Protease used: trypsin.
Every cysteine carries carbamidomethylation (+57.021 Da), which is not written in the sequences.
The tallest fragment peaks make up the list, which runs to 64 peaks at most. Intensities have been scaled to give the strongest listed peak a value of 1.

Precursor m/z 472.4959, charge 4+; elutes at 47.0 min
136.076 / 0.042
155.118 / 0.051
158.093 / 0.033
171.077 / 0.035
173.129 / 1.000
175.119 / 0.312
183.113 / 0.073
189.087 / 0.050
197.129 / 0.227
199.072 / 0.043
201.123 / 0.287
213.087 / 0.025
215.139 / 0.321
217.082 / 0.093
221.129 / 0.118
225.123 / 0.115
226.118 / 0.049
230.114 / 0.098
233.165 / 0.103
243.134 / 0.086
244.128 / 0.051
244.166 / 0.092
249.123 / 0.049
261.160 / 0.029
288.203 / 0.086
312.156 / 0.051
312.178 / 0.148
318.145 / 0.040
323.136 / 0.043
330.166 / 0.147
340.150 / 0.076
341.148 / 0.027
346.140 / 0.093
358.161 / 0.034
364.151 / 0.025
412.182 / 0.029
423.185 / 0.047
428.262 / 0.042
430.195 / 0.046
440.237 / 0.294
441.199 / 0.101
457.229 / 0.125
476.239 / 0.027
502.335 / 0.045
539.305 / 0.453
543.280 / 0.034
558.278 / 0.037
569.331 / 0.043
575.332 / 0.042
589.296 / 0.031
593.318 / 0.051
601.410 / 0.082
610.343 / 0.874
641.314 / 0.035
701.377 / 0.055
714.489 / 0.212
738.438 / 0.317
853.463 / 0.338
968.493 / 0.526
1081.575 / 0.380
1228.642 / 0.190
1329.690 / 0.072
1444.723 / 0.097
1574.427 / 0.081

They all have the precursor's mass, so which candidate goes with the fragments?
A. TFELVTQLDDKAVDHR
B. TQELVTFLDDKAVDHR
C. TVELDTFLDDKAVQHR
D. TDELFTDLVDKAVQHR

Choose C, TVELDTFLDDKAVQHR.

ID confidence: 0.99
Ions assigned: 158.093 -> y1-NH3; 173.129 -> a2; 175.119 -> y1; 183.113 -> b2-H2O; 189.087 -> internal DT-CO; 199.072 -> internal DT-H2O; 201.123 -> b2; 215.139 -> internal EL-CO; 217.082 -> internal DT; 221.129 -> internal TF-CO; 225.123 -> internal EL-H2O; 233.165 -> internal FL-CO; 243.134 -> internal EL; 244.128 -> internal DK; 249.123 -> internal TF; 261.160 -> internal FL; 312.156 -> b3-H2O; 312.178 -> y2; 330.166 -> b3; 340.150 -> internal ELD-H2O; 346.140 -> internal DTF-H2O; 358.161 -> internal ELD; 364.151 -> internal DTF; 430.195 -> internal DDKA; 440.237 -> y3; 457.229 -> internal VELD; 476.239 -> y8-NH3^2; 539.305 -> y4; 558.278 -> b5; 593.318 -> y5-NH3; 610.343 -> y5; 641.314 -> b6-H2O; 738.438 -> y6; 853.463 -> y7; 968.493 -> y8; 1081.575 -> y9; 1228.642 -> y10; 1329.690 -> y11; 1444.723 -> y12